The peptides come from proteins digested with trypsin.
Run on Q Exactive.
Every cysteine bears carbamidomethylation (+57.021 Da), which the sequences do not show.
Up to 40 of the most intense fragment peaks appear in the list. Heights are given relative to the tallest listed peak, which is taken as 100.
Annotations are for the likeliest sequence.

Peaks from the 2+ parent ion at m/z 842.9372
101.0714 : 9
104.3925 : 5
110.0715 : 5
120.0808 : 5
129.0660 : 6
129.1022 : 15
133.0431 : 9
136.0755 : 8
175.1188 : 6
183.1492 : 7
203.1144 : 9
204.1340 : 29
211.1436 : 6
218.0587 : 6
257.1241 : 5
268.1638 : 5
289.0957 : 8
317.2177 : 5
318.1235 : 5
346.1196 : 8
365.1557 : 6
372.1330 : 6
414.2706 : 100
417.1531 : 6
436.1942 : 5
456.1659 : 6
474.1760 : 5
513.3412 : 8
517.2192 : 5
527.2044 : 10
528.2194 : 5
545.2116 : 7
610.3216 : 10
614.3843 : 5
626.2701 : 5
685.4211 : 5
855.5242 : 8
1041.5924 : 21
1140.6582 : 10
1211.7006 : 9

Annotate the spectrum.
ion	m/z
y2 +GK	204.1340
y3 +L	317.2177
y4 +P	414.2706
y5 +V	513.3412
y6 +T	614.3843
y7 +A	685.4211
y9 +GL	855.5242
y11 +GE	1041.5924
y12 +V	1140.6582
y13 +A	1211.7006
b2 +GA	129.0660
b4 +GC	346.1196
b6 +GA	474.1760
b7 +A	545.2116
y1-H2O	129.1022
b6-H2O	456.1659
b7-H2O	527.2044
b8-H2O	626.2701
a2	101.0714
a4	318.1235
a7	517.2192
internal PL-CO	183.1492
internal PL	211.1436
internal GC	218.0587
internal PLG	268.1638
internal AGC	289.0957
Imm-C(cam)	133.0431

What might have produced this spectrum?
  GAGCGAAVGEGLATVPLGK [99%]